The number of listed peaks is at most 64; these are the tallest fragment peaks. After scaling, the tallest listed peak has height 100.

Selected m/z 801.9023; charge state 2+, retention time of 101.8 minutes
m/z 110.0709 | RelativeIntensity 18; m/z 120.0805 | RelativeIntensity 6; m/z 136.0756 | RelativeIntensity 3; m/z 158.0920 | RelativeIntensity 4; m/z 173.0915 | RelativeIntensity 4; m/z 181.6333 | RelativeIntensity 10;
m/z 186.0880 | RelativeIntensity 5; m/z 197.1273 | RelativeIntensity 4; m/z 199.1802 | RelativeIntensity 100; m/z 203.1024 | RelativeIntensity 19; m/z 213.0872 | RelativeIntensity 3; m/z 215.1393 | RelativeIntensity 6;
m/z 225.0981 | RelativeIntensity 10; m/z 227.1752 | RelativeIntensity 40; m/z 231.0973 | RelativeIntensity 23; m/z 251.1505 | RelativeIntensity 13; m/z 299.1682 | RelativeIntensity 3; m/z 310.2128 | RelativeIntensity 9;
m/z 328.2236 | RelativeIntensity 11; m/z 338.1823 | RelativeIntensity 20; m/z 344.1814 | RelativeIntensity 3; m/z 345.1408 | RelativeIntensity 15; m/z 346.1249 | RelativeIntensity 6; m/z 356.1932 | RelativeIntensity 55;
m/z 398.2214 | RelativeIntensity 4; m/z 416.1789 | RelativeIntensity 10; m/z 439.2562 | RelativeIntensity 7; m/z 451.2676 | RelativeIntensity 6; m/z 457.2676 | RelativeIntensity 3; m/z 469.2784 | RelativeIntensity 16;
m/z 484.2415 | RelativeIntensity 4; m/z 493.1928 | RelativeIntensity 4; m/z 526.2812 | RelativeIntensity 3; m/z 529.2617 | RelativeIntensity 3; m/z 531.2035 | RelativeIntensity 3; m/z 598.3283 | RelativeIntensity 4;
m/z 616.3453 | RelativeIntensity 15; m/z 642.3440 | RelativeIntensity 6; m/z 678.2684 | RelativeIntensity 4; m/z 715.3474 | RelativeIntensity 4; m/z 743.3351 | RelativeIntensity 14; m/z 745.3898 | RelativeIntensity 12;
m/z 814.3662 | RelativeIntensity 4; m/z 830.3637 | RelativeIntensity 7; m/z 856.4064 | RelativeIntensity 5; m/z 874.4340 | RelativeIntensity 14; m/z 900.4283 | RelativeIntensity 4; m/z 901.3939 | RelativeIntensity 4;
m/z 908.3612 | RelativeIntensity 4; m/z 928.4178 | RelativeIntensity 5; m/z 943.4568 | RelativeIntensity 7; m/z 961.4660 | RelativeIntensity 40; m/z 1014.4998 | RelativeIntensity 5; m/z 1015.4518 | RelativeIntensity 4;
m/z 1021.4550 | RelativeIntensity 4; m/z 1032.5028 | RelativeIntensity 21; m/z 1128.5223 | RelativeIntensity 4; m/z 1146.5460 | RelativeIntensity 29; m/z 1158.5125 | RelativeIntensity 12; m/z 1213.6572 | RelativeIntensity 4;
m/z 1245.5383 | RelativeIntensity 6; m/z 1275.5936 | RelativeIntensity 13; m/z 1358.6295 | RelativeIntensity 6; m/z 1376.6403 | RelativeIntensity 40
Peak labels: 356.19 y3 +HSL, 469.28 y4 +L, 616.35 y5 +F, 745.39 y6 +E, 874.43 y7 +E, 961.47 y8 +S, 1032.50 y9 +A, 1146.55 y10 +N, 1275.59 y11 +E, 1376.64 y12 +T, 227.18 b2 +LI, 328.22 b3 +T, 457.27 b4 +E, 642.34 b6 +NA, 338.18 y3-H2O, 451.27 y4-H2O, 943.46 y8-H2O, 1014.50 y9-H2O, 1358.63 y12-H2O, 310.21 b3-H2O, 439.26 b4-H2O, 199.18 a2, 158.09 internal-NA-CO, 186.09 internal-NA, 197.13 internal-IT-H2O, 203.10 internal-TE-CO, 213.09 internal-TE-H2O, 215.14 internal-IT, 225.10 internal-HS, 231.10 internal-TE, 251.15 internal-LH, 344.18 internal-ITE, 345.14 internal-TEN, 346.12 internal-SEE, 398.22 internal-FLH, 416.18 internal-TENA, 493.19 internal-SEEF, 110.07 immonium H, 120.08 immonium F
Rank 1: LITENASEEFLHSL (very strong)
Modified residues: none | Precursor error: -2.3 ppm | Intensity explained: 83% | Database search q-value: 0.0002

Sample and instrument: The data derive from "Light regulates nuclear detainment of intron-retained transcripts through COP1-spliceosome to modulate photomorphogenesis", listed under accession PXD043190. The sample comes from Arabidopsis thaliana. Recorded for this sample: genotype: DCS2 overexpression (YFP tag); treatment: immunoprecipitation bait DCS2 (YFP tag). Proteins were proteolysed with trypsin. Fragmentation by HCD; spectra measured on Orbitrap Fusion.